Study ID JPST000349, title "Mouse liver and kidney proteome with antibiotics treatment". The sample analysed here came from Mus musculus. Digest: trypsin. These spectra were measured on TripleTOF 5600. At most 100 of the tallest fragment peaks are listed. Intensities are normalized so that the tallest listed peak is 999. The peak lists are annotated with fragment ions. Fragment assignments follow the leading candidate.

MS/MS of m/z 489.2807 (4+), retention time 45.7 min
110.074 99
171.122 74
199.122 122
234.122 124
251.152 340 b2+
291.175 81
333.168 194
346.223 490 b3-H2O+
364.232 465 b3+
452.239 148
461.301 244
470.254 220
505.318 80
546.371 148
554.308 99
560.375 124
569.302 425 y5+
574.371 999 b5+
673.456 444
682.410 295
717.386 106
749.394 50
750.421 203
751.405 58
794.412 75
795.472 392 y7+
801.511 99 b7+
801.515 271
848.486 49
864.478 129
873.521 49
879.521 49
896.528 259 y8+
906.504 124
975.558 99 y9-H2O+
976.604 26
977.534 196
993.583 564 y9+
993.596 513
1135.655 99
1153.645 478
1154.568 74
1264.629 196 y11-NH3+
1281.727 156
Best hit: HLLPLVQC[Carbamidomethyl]PTLIVHGEK
Probability correct: 99%
Modifications: carbamidomethylation on C8 | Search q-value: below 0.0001 | Measured neutral mass: 1953.094 Da | Order not fixed by the main ion series: H1-L2, P4-L5, V6-Q7, V13-K17